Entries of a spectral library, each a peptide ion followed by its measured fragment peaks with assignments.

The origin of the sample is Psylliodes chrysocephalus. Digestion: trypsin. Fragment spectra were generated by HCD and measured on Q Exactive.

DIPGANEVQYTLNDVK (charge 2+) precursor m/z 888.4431
1547.768 | 6.6 y14
1450.699 | 4.9 y13
1393.700 | 4.3 y12
1322.657 | 9.5 y11
1302.601 | 8.6
1280.669 | 5.0
1217.584 | 3.3
1209.618 | 6.2
1208.595 | 4.7
1079.576 | 14.2 y9
1033.463 | 5.0
980.507 | 15.9 y8
963.475 | 5.9 y8-NH3
942.445 | 4.1
934.397 | 4.9
895.450 | 3.6
879.929 | 3.8 p-NH3++
859.396 | 4.1
852.446 | 11.2 y7
843.390 | 3.4
835.469 | 3.6
834.477 | 7.3
774.389 | 100.0 y14++
765.883 | 14.7 y14-NH3++
765.391 | 5.4 y14-H2O++
742.316 | 3.4
715.340 | 3.4
696.330 | 4.9
689.385 | 12.1 y6
630.241 | 3.3
629.213 | 12.2
620.388 | 3.9
601.208 | 33.9
600.317 | 4.1
591.255 | 3.4
588.340 | 5.8 y5
568.271 | 11.8 b6
558.204 | 12.4
551.248 | 4.3 b6-NH3
523.203 | 3.4
487.167 | 10.8
475.247 | 7.5 y4
469.206 | 11.7 PGANE internal
459.172 | 4.0
456.152 | 7.1
452.178 | 7.2
428.157 | 19.0
414.271 | 11.0
388.098 | 7.7
384.134 | 6.7
340.161 | 8.6 PGAN internal
260.197 | 7.9
246.181 | 16.4 y2
229.119 | 5.7 b2
228.135 | 3.4 VQ internal
226.119 | 11.3 PGA internal
201.123 | 18.0 a2
200.140 | 3.4 VQ-CO internal
175.119 | 4.0
155.082 | 7.0 PG internal
147.113 | 11.8 y1
136.075 | 5.6 imm(Y)
130.087 | 4.0 y1-NH3
129.102 | 8.6 y1-H2O
Reliability: 0.99